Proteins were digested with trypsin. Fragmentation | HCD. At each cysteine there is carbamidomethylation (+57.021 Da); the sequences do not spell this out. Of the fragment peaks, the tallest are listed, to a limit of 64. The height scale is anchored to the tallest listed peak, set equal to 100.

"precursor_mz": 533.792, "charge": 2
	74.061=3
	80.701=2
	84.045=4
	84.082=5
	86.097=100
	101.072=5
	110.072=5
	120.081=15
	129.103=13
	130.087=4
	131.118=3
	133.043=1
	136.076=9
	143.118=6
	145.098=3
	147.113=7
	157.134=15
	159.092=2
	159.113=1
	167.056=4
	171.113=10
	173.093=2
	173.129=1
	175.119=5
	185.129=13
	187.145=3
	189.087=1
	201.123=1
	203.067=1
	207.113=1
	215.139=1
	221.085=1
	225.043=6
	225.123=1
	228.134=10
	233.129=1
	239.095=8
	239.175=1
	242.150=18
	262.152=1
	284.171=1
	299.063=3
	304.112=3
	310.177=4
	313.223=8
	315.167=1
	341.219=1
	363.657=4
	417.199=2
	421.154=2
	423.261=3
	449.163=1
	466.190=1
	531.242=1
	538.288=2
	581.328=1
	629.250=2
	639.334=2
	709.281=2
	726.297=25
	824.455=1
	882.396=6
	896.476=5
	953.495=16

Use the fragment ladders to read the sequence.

Precursor m/z = 533.792, charge = 2+, neutral mass = 1065.569 Da.

y fragments, read from the C-terminus, starting with one water and one proton (19.018):
y1 147.113: +128.095 = K
y2 310.177: +163.064 = Y
y3 423.261: +113.084 = L/I
y4 538.288: +115.027 = D
y5 639.334: +101.046 = T
y? 896.476: +257.142 = a gap that may be E + K, or R + T (this step gives no order)
y? 953.495: +57.019 = G
Last y -> MH+ (whole peptide): 113.08 = L/I

b ions, from the N-terminus, starting at a proton (1.007):
b2 171.113: +170.106 = a gap that may be A + V, or G + L/I (this step gives no order)
b3 228.134: +57.021 = G
b4 341.219: +113.085 = L/I

From b 341.219, y 639.334 and the neutral mass: 87.03 = S

This spectrum was matched to IGGLSTDLYK, which has a computed mass of 1065.571 Da. The mass differences alone cannot distinguish L from I.

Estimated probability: 99%
Annotation: 86.097 is imm. L/I, 953.495 is y9, 129.103 is y1-H2O, 171.113 is b2, 228.134 is b3, 136.076 is imm. Y, 313.223 is a4, 147.113 is y1, 143.118 is a2, 84.082 is imm. K-NH3, 896.476 is y8, 310.177 is y2, 130.087 is y1-NH3, 423.261 is y3, 304.112 is internal STD, 74.061 is imm. T, 417.199 is internal LSTD, 538.288 is y4, 639.334 is y5, 201.123 is internal LS, 341.219 is b4, 189.087 is internal ST, 173.129 is internal LS-CO, 315.167 is internal GGLS
Apparently also in the isolation window: ALGVPYCMR (2+, m/z 533.76): 175.119 is y1, 185.129 is b2, 242.150 is b3, 466.190 is y3, 629.250 is y4, 882.396 is y7